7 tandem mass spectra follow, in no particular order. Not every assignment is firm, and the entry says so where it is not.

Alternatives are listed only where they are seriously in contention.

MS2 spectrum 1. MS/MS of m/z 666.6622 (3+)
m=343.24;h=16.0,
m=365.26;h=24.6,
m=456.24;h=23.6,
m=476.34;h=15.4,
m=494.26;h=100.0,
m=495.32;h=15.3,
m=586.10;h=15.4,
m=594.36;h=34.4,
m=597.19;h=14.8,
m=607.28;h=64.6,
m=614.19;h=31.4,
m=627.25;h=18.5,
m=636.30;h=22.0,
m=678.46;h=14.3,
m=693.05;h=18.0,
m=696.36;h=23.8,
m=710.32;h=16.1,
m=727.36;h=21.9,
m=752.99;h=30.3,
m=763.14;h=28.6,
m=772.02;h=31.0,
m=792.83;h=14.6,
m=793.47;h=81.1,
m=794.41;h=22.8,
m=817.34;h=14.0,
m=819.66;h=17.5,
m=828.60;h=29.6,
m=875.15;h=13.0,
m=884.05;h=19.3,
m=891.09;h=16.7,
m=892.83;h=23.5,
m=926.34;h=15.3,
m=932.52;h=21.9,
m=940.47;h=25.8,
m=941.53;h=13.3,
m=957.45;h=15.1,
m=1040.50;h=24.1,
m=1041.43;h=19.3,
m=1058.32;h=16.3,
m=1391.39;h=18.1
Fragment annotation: y3 (365.26), y4 (494.26), y5 (607.28), y6 (678.46), y7 (793.47), y8 (940.47), y10(2+) (586.10), y11(2+) (636.30), y12(2+) (693.05), y14(2+) (772.02), y16(2+) (892.83), b3 (343.24), b4 (456.24), b6 (614.19), b7 (727.36), b9 (957.45), b13(2+) (696.36), b14(2+) (752.99), b15(2+) (817.34), b16(2+) (891.09), b17(2+) (926.34), y11-H2O(2+) (627.25), y16-H2O(2+) (884.05), b6-NH3 (597.19), b7-NH3 (710.32), b10-H2O (1040.50), b11-H2O(2+) (594.36), y15(2+) or b8 (828.60), y4 M+1 (495.32), y7 M+1 (794.41), y8 M+1 (941.53)
Top candidate: VNQ(+0.98)IGTLTETFDAIEM(+15.99)AK
Assignment confidence: 60%
Runners-up: VN(+0.98)QIGTLTETFDAIEM(+15.99)AK - 40%

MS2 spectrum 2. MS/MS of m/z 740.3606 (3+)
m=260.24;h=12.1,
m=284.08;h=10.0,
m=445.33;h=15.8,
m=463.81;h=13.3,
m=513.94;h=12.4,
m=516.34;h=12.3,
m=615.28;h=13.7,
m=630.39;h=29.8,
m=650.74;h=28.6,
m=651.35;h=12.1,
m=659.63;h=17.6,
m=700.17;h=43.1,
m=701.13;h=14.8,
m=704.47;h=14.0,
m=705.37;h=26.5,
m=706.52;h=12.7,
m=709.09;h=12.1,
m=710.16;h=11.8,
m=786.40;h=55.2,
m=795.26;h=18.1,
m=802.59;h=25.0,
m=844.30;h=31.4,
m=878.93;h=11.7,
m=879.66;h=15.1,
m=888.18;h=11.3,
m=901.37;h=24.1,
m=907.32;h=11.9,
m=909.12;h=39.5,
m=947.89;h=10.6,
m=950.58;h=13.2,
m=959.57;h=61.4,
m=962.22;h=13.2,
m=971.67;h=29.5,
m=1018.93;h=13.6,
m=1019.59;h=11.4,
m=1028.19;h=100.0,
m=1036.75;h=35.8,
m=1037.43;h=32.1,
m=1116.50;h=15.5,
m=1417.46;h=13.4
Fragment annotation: y2 (260.24), y4 (445.33), y5 (516.34), y6 (630.39), y8 (802.59), y9 (901.37), y17(2+) (844.30), y18(2+) (909.12), y19(2+) (959.57), b10 (1019.59), b13(2+) (659.63), b14 (1417.46), b14(2+) (709.09), b16(2+) (795.26), b18(2+) (888.18), b21(2+) (1036.75), y19-H2O(2+) (950.58), b3-H2O (284.08), b12-H2O(2+) (615.28), b13-H2O(2+) (650.74), b14-H2O(2+) (700.17), b16-H2O(2+) (786.40), b18-H2O(2+) (878.93), b19-H2O(2+) (907.32), b20-H2O(2+) (971.67), b21-H2O(2+) (1028.19)
Top candidate: (+27.99)-SGETEDSTIADIAVATNAGQIK
Assignment confidence: 60%
Runners-up: S(+27.99)GETEDSTIADIAVATNAGQIK - 5%

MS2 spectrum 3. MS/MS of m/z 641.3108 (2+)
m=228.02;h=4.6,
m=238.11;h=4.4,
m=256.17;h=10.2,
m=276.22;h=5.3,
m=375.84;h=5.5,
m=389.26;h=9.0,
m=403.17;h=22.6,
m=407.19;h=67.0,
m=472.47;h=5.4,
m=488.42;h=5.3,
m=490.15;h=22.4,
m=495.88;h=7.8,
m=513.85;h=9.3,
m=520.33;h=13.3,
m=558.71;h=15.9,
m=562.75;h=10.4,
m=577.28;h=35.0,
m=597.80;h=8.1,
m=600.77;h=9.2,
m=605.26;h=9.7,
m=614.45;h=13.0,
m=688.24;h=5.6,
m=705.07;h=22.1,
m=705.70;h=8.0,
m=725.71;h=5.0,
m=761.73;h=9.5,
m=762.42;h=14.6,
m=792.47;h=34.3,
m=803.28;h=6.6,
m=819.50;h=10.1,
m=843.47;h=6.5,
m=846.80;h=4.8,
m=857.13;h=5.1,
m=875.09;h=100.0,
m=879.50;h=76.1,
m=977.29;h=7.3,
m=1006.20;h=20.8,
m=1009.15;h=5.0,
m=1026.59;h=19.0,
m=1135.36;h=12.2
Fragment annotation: y2 (276.22), y3 (407.19), y4 (520.33), y5 (577.28), y7 (792.47), y8 (879.50), y9 (1026.59), y9(2+) (513.85), b2 (256.17), b3 (403.17), b4 (490.15), b7 (762.42), b10 (1135.36), y3-H2O (389.26), b2-H2O (238.11), b4-H2O (472.47), a2 (228.02), y6 or b6 (705.07)
Top candidate: (+27.99)-NLFSSQGIMEK
Assignment confidence: 90%

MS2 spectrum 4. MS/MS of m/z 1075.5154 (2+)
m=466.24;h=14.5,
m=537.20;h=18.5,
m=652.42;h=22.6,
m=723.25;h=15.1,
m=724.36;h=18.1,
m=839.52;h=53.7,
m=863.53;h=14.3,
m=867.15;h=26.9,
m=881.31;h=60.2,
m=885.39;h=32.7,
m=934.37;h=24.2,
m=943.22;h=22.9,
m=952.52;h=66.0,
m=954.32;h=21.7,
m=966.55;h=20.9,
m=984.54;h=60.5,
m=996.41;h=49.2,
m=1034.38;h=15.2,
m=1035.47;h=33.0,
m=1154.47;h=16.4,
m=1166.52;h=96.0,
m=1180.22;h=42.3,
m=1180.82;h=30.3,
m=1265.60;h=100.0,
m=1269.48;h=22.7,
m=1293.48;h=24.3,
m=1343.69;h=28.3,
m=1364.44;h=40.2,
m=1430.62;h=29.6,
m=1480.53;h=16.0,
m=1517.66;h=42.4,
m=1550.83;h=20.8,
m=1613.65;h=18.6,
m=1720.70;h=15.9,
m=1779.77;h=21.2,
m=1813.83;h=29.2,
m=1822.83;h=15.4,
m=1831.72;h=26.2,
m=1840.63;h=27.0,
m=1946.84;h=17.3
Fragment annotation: y4 (466.24), y5 (537.20), y6 (652.42), y7 (723.25), y9 (881.31), y10 (996.41), y12 (1166.52), y13 (1265.60), y14 (1364.44), y16 (1550.83), y18 (1720.70), b10 (885.39), b11 (984.54), b13 (1154.47), b14 (1269.48), b18 (1613.65), b20 (1831.72), b21 (1946.84), b11-H2O (966.55), b17-H2O (1480.53), b20-H2O (1813.83)
Top candidate: TADAAGLDAVVLGDGTADAFN(+0.98)GK
Assignment confidence: 95%

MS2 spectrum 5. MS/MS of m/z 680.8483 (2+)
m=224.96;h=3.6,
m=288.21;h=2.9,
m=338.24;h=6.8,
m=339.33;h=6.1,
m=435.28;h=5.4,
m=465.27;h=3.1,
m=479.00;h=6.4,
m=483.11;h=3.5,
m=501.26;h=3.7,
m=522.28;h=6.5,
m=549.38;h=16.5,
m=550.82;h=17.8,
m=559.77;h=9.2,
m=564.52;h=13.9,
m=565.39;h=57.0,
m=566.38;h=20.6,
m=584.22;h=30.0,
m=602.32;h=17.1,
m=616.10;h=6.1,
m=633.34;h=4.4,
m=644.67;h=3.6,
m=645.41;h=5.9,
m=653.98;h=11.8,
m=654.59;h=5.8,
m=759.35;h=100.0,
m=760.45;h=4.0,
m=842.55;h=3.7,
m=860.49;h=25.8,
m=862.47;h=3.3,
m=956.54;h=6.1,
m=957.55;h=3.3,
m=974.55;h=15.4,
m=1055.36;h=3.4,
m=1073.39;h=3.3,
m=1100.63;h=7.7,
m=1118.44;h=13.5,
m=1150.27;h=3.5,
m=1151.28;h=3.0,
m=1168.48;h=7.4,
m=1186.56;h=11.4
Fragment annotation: y2 (288.21), y3 (435.28), y4 (549.38), y6 (759.35), y7 (860.49), y8 (974.55), y10 (1118.44), y10(2+) (559.77), b5 (501.26), b6 (602.32), b10 (1073.39), b11 (1186.56), y5-NH3 (645.41), y7-H2O (842.55), y8-H2O (956.54), y9-H2O(2+) (522.28), y10-H2O (1100.63), y10-H2O(2+) (550.82), b5-H2O (483.11), b6-H2O (584.22), y6 M+1 (760.45)
Top candidate: (+42.01)-SLGSNTPINM(+15.99)IR
Assignment confidence: 85%

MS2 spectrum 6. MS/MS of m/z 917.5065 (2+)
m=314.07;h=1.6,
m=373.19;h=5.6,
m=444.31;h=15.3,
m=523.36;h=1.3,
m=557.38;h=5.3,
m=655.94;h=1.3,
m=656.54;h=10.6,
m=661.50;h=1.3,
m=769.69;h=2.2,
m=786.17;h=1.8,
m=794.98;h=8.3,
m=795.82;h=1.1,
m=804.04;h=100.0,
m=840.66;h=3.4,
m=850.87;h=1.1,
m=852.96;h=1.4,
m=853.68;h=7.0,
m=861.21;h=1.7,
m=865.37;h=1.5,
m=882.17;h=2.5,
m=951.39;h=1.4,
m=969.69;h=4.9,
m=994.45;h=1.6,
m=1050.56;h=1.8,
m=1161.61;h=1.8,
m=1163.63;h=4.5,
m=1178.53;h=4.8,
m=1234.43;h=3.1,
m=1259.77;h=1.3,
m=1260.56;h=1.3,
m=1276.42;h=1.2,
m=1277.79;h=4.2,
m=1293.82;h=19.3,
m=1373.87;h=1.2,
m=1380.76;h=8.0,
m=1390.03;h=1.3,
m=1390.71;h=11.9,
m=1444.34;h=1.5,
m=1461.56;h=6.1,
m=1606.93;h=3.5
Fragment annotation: y3 (373.19), y4 (444.31), y5 (557.38), y6 (656.54), y7 (769.69), y8 (840.66), y9 (969.69), y12 (1293.82), y13 (1380.76), y15 (1606.93), y15(2+) (804.04), b11 (1178.53), b12 (1277.79), b13 (1390.71), y15-H2O(2+) (794.98)
Top candidate: INPESPNIQ(+0.98)AIVIAPTR
Assignment confidence: 98%

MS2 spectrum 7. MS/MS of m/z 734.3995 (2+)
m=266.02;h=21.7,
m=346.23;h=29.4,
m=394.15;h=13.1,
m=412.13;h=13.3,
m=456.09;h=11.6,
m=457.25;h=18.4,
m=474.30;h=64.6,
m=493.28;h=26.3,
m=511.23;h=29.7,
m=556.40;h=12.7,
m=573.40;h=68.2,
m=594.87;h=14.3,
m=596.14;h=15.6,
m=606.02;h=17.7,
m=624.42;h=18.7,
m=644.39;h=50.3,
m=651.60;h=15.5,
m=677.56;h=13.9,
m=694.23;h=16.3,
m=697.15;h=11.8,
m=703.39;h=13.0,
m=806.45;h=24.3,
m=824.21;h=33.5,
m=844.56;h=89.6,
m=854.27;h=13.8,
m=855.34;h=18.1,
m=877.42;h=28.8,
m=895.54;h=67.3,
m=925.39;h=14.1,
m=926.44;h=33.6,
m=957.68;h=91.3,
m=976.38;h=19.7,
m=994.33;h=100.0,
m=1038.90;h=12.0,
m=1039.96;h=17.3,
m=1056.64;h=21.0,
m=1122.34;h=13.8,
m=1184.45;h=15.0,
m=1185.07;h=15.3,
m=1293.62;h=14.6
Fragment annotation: y3 (346.23), y4 (474.30), y5 (573.40), y6 (644.39), y8 (844.56), y9 (957.68), y10 (1056.64), b3 (412.13), b4 (511.23), b5 (624.42), b8 (895.54), b12 (1293.62), y4-NH3 (457.25), y5-NH3 (556.40), b3-H2O (394.15), b4-H2O (493.28), b7-H2O (806.45)
Top candidate: (+42.01)-LQQVIEAAVQNGR
Assignment confidence: 85%

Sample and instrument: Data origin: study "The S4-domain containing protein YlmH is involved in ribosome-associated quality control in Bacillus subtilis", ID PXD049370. Sampled organism(s): Bacillus subtilis subsp. subtilis str. 168. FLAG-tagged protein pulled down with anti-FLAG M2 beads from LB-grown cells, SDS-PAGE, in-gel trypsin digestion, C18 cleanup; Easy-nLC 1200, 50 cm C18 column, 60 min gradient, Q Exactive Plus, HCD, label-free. The enzyme used for digestion was trypsin. The instrument in this experiment was Q Exactive Plus. Fragment tolerance: 0.5 m/z.